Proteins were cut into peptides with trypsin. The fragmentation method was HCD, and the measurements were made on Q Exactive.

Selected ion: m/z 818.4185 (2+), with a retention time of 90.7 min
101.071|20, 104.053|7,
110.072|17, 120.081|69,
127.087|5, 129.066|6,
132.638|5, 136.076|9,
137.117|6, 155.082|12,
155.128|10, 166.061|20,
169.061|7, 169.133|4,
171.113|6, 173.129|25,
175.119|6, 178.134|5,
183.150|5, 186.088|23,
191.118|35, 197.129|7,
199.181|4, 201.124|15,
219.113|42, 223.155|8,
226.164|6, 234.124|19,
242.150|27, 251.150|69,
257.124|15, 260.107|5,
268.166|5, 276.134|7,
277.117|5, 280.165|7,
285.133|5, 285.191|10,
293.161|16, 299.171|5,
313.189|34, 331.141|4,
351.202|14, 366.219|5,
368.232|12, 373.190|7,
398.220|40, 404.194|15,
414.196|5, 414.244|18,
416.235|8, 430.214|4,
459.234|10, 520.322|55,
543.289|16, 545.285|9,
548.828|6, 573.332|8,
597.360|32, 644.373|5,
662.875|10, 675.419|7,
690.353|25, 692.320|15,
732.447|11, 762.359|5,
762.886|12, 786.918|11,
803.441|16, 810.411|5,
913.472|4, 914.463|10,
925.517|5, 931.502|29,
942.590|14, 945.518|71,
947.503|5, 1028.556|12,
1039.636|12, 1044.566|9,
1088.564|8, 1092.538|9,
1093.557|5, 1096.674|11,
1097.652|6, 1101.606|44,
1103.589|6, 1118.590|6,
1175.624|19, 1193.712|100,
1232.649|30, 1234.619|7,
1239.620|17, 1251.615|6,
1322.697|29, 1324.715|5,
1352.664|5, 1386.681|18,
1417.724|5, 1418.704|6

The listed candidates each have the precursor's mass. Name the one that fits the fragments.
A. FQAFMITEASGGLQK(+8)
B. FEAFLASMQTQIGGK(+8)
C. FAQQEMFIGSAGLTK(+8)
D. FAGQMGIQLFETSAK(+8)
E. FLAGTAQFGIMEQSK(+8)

D (FAGQMGIQLFETSAK(+8)). Matched b and y fragment ions: 2 for A, 2 for B, 3 for C, 14 for D and 1 for E.

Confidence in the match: 99%
Fragment annotation: 120.081 F immonium; 1101.606 y10; 219.113 b2; 191.118 a2; 1232.649 y11; 931.502 y8; 690.353 y6; 101.071 Q immonium; 414.244 y4; 803.441 y7; 543.289 y5; 404.194 b4; 257.124 int. AGQ; 155.128 y1; 914.463 y8-NH3; 276.134 b3; 104.053 M immonium; 226.164 y2; 137.117 y1-H2O; 1417.724 y13; 299.171 int. GIQ; 1093.557 b10; 430.214 int. QMGI